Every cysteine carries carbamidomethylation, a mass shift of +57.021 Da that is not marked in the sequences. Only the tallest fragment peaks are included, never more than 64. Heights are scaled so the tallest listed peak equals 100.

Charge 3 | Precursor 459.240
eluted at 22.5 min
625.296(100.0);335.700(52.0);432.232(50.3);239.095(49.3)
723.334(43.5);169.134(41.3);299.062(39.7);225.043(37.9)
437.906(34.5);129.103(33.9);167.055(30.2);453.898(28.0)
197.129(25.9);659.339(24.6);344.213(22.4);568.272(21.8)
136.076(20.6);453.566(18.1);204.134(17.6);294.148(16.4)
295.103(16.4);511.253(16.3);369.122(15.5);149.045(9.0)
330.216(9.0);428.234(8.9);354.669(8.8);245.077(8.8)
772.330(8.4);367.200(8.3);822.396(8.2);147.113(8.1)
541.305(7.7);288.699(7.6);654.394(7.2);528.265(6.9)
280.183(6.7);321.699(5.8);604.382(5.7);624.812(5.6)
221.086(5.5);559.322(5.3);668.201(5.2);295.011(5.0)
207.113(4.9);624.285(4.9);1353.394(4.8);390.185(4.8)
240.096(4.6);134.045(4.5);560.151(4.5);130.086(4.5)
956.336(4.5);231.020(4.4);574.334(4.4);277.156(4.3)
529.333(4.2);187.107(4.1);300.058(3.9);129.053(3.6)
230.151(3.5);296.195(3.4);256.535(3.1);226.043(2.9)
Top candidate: KKIYAM[Oxidation]GGGSYGK (0.99)
Molecular formula: C61H98N16O18S | Protein match: Gigaxonin (GAN, Q9H2C0) | Protein's organism: Homo sapiens | Measured neutral mass: 1374.698 Da
Annotation: y1 = 147.11, y2 = 204.13, y3 = 367.20, y5 = 511.25, y6 = 568.27, y7 = 625.30, y8 = 772.33, b2++ = 129.10, b5 = 604.38, y1-NH3 = 130.09, y2-NH3 = 187.11, parent-CH4SO+++ = 437.91, parent-NH3+++ = 453.57, imm(Y) = 136.08, parent-NH3+++ isotope = 453.90

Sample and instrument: The sample was prepared from Homo sapiens. The digest was prepared with trypsin. Fragmentation was done with HCD.